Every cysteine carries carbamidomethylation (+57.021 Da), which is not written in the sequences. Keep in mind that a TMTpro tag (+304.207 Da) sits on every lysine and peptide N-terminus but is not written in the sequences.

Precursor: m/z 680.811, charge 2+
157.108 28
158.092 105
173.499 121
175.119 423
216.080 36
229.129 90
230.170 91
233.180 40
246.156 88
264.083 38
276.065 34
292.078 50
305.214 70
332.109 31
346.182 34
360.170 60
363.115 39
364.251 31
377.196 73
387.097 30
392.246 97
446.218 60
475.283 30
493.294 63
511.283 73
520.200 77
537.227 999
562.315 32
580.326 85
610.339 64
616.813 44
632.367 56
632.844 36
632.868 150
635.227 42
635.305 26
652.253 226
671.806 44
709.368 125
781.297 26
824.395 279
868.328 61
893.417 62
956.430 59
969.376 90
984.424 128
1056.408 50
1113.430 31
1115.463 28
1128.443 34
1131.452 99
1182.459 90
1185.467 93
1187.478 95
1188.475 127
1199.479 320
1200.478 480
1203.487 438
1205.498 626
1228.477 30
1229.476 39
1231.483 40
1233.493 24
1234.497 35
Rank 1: STSEDCMAR 99%
Mods: only the fixed ones | Elemental formula: C46[13C]7H90N14[15N]2O21S2 | Calculated monoisotopic mass: 1359.6083 Da | Intensity explained: 51% | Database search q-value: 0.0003 | Protein: Vitamin D-binding protein (Gc, P04276) | Position in protein: 268-276 | Observed mass: 1359.607 Da | Residues the ladder does not order: none
Annotation: 157.108 (y_1-H2O), 158.092 (y_1-NH3), 175.119 (y_1), 229.129 (y_2-NH3), 246.156 (y_2), 264.083 (int(CM-CO)), 276.065 (int(DC)), 292.078 (int(CM)), 305.214 (whole tag), 332.109 (int(SED)), 360.170 (y_3-NH3), 363.115 (int(CMA)), 364.251 (a_1), 377.196 (y_3), 392.246 (b_1), 475.283 (b_2-H2O), 493.294 (b_2), 520.200 (y_4-NH3), 537.227 (y_4), 562.315 (b_3-H2O), 580.326 (b_3), 635.227 (y_5-NH3), 652.253 (y_5), 671.806 (precursor-H2O^2), 709.368 (b_4), 781.297 (y_6), 824.395 (b_5), 868.328 (y_7), 956.430 (a_6), 969.376 (y_8), 984.424 (b_6), 1115.463 (b_7)

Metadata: The material is from Rattus norvegicus. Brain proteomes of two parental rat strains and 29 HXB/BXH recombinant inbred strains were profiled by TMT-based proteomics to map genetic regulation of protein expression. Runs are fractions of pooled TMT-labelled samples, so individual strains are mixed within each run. Enzyme used for proteolysis: trypsin. The instrument in this experiment was Orbitrap Fusion; ions were fragmented by HCD.